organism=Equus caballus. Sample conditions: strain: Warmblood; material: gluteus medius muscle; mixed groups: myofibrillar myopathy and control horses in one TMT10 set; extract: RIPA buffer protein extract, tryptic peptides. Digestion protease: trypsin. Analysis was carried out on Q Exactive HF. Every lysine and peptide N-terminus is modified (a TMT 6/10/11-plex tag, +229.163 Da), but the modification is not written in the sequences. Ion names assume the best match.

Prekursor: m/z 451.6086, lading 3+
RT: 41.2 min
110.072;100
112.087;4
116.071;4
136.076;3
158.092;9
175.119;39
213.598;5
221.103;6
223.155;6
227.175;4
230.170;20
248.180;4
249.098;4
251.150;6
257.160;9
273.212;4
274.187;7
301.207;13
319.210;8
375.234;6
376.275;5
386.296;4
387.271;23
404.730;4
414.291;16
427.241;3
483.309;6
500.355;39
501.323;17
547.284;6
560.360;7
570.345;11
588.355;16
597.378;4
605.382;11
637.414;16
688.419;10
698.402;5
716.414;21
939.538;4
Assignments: 110.072 [imm H]; 112.087 [imm R-NH3]; 158.092 [y1-NH3]; 175.119 [y1]; 223.155 [HL-CO internal]; 227.175 [LI internal]; 230.170 [tag ion]; 251.150 [HL internal]; 257.160 [y2-NH3]; 273.212 [a1]; 274.187 [y2]; 301.207 [b1]; 319.210 [y5²⁺]; 386.296 [a2]; 387.271 [y3]; 414.291 [b2]; 427.241 [b6²⁺]; 483.309 [b3-H2O]; 500.355 [y4]; 501.323 [b3]; 560.360 [a4]; 570.345 [b4-H2O]; 588.355 [b4]; 637.414 [y5]; 688.419 [a5]; 698.402 [b5-H2O]; 716.414 [b5]; 939.538 [y8]
What it could be:
1. AISSQHLIVR (99%)
Modified residues: only the fixed ones
Calculated monoisotopic mass: 1351.8139 Da
Precursor mass error: -7.3 ppm
Source protein: Protein 4.2 (EPB42, F6ZDW1)
Measured neutral mass: 1351.804 Da